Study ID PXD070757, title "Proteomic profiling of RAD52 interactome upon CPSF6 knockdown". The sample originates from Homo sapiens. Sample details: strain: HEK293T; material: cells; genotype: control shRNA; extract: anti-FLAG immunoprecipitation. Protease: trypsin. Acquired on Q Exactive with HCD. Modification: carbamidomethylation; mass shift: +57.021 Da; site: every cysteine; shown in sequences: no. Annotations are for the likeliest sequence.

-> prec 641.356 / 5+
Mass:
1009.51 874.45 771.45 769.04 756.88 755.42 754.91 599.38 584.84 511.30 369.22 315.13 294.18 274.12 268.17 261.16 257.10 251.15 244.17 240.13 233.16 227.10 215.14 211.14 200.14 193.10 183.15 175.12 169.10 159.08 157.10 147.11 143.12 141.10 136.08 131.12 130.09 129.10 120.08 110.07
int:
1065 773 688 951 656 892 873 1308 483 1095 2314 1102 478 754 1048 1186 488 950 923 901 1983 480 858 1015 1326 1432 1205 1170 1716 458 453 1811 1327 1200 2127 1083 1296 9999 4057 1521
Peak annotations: y1-H2O at 129.10; Imm-F at 120.08; y1 at 147.11; Imm-H at 110.07; a2 at 143.12; y1-NH3 at 130.09; b3-H2O++ at 141.10; y2 at 261.16; y4 at 511.30; int PAV at 268.17; b22+++ at 755.42; y6 at 771.45
Interpretation: AVKPAVLGTPHSLPHLM[Oxidation]NPSISPAFLHLNK, 0.60
Observed mass: 3201.744 Da